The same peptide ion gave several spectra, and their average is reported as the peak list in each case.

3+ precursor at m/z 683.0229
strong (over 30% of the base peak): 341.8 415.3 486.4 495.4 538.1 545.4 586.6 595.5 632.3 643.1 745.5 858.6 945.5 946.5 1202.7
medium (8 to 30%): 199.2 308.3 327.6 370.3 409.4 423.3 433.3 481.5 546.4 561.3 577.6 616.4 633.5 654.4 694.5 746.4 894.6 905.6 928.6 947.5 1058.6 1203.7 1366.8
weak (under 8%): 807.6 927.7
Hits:
* RAAVFHYGSISLIAEPC[Carbamidomethyl]R | high
Mods: carbamidomethylation on C17 | Monoisotopic mass: 2046.0469 Da | Bond coverage: 9 of 17 | Source protein: Fructokinase-1 (FRK1, Q6XZ79) | Species: Zea mays | Order not shown by the fragments: R1-F5, G8-S9, E15-R18
Annotated peaks:
- 561.3: y4
- 632.3: y5 +A
- 745.5: y6 +I
- 858.6: y7 +L
- 945.5: y8 +S
- 1058.6: y9 +I
- 1202.7: y11 +GS
- 545.4: b5
- 341.8: b6²⁺ +H
- 423.3: b7²⁺ +Y
- 495.4: b9²⁺ +GS
- 595.5: b11²⁺ +IS
- 415.3: y3-NH3
- 927.7: y8-H2O
- 486.4: b9-H2O²⁺
- 586.6: b11-H2O²⁺
- 643.1: b12-H2O²⁺
- 370.3: a4
- 654.4: a6
- 546.4: b5 iso1
- 633.5: y5 iso1
- 746.4: y6 iso1
- 946.5: y8 iso1
- 1203.7: y11 iso1

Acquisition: The sample comes from Zea mays. Frag. method: HCD. Expect fragment mass errors of up to 0.5 m/z.